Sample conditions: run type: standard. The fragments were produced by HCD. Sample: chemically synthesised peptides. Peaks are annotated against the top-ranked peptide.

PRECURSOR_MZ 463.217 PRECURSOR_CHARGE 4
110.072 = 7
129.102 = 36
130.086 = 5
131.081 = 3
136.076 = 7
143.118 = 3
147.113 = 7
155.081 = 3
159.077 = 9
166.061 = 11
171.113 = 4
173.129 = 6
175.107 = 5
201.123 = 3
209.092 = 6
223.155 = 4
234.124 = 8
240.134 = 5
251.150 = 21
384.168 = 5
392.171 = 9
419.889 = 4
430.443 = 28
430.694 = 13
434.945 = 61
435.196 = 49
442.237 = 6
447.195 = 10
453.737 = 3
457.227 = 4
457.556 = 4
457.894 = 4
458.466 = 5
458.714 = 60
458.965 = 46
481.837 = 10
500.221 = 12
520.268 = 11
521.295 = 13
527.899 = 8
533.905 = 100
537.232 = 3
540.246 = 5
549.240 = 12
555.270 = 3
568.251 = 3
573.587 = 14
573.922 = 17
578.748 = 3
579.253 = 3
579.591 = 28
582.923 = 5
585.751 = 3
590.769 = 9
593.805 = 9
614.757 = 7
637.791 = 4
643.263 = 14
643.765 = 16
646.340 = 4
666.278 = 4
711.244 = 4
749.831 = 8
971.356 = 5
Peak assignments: 392.171 [y3], 520.268 [y4], 384.168 [y6++], 578.748 [y9++], 749.831 [y12++], 500.221 [y12+++], 533.905 [y13+++], 579.591 [y14+++], 434.945 [y14++++], 251.150 [b2], 540.246 [b13+++], 223.155 [a2], 458.714 [p-H2O++++], 458.965 [p-NH3++++], 131.081 [internal TG-CO], 159.077 [internal TG], 110.072 [imm(H)], 136.076 [imm(Y)], 435.196 [y14++++ 13C], 579.253 [y9++ 13C]
Best hit: IHTGERPYEC[Carbamidomethyl]SKC[Carbamidomethyl]GR - very strong, 99%
Modifications: carbamidomethylation on C10 and carbamidomethylation on C13
Formula: C75H120N26O25S2
Backbone bonds with an ion: 8 of 14
Observed mass: 1848.839 Da